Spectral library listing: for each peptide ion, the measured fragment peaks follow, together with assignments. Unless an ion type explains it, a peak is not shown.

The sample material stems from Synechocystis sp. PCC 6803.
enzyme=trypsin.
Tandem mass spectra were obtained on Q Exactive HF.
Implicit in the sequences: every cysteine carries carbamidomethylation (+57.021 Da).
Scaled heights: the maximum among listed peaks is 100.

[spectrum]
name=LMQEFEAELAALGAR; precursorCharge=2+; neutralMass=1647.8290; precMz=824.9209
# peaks
101.072=21 (Imm-Q)
217.138=19 (a2)
416.262=21 (y4)
487.301=24 (y5)
558.334=35 (y6)
871.500=100 (y9)
1000.540=40 (y10)
1147.611=41 (y11)
1276.662=35 (y12)
Estimated confidence: 99%

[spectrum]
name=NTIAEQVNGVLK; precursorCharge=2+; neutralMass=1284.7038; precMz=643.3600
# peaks
129.102=3 (y1-H2O)
147.113=5 (y1)
157.134=3 (IA-CO internal)
172.072=5 (NG internal)
185.129=4 (IA internal)
187.144=9 (TI-CO internal)
188.103=40 (a2)
198.087=40 (b2-H2O)
215.140=3 (TI internal)
216.098=57 (b2)
260.197=12 (y2)
271.140=3 (VNG internal)
301.187=3 (a3)
311.171=28 (b3-H2O)
329.182=15 (b3)
400.219=4 (b4)
416.288=4 (y4)
530.331=15 (y5)
629.399=18 (y6)
740.433=3 (y7-NH3)
757.455=14 (y7)
868.487=3 (y8-H2O)
886.501=43 (y8)
940.511=4 (y9-NH3)
957.537=100 (y9)
1070.620=27 (y10)
Estimated confidence: 99%